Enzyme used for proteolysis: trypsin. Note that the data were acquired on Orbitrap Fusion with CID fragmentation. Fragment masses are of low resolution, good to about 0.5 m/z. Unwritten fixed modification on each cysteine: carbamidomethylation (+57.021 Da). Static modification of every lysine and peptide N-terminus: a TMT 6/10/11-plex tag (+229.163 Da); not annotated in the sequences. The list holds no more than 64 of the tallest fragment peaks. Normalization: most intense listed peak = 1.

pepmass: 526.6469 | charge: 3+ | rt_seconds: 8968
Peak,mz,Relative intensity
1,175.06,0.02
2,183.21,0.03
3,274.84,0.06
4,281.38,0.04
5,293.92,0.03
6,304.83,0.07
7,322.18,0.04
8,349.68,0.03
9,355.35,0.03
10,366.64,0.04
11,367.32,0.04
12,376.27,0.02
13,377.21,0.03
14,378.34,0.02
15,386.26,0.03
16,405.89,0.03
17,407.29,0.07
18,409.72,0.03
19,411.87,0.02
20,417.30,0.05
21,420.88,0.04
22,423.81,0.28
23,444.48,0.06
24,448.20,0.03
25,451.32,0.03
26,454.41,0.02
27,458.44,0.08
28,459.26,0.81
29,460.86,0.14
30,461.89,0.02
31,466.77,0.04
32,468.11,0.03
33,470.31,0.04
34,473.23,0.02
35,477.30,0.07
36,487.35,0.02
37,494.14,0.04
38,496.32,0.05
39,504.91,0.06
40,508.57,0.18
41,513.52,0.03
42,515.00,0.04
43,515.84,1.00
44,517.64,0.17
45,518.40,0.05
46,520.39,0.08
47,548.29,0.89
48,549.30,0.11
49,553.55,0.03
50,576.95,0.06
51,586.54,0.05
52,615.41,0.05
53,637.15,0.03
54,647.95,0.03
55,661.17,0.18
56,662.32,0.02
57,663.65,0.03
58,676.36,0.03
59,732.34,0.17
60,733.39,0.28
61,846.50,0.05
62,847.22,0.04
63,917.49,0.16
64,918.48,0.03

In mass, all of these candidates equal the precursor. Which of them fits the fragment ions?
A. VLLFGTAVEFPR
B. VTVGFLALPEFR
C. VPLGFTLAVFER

VTVGFLALPEFR, candidate B.

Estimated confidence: 99%
Marked peaks:
175.06 → y1
322.18 → y2
366.64 → y6^2+
459.26 → b7^2+
515.84 → b8^2+
548.29 → y4
549.30 → y4 M+1
661.17 → y5
662.32 → y5 M+1
732.34 → y6
733.39 → b5
846.50 → b6
917.49 → b7
918.48 → b7 M+1